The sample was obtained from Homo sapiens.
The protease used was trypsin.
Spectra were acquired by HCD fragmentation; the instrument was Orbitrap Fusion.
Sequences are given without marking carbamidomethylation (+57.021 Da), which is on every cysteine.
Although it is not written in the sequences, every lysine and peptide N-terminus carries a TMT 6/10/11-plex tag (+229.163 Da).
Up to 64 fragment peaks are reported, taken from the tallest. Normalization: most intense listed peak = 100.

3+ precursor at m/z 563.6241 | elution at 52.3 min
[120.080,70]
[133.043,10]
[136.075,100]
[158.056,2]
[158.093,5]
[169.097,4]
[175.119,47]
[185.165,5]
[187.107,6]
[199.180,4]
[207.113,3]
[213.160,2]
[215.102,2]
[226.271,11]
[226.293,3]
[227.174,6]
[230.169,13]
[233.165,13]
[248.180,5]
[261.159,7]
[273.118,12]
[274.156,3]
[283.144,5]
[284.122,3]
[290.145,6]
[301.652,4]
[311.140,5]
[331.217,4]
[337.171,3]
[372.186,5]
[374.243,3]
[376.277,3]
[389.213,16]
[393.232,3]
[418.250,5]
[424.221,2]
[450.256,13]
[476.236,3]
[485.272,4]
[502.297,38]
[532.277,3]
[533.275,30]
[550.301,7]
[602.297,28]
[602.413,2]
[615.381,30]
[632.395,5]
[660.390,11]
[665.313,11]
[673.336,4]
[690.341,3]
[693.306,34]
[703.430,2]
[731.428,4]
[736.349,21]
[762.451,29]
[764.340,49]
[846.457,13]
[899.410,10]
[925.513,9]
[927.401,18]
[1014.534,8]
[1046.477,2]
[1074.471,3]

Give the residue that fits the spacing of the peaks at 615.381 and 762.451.
A residue mass of 147.068, that of phenylalanine (F), matches the observed gap of 147.070.

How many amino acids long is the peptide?
The peptide has 12 residues.

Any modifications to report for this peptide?
The answer is no.

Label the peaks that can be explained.
175.119 y1 +R; 290.145 y2 +D; 389.213 y3 +V; 502.297 y4 +L; 615.381 y5 +I; 762.451 y6 +F; 925.513 y7 +Y; 331.217 b1 +T; 418.250 b2 +S; 533.275 b3 +D; 693.306 b4 +C; 764.340 b5 +A; 927.401 b6 +Y; 1074.471 b7 +F; 158.093 y1-NH3; 273.118 y2-NH3; 372.186 y3-NH3; 485.272 y4-NH3; 665.313 a4; 736.349 a5; 899.410 a6; 1046.477 a7; 185.165 internal-LV-CO; 187.107 internal-VD-CO; 199.180 internal-IL-CO; 213.160 internal-LV; 215.102 internal-VD; 227.174 internal-IL; 233.165 internal-FI-CO; 261.159 internal-FI; 283.144 internal-YF-CO; 311.140 internal-YF; 374.243 internal-FIL; 424.221 internal-YFI; 120.080 F immonium; 133.043 C(cam) immonium; 136.075 Y immonium; 230.169 intact tag

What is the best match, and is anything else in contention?
- TSDCAYFILVDR, probability 0.99

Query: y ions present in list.
y1, y2, y3, y4, y5, y6 and y7.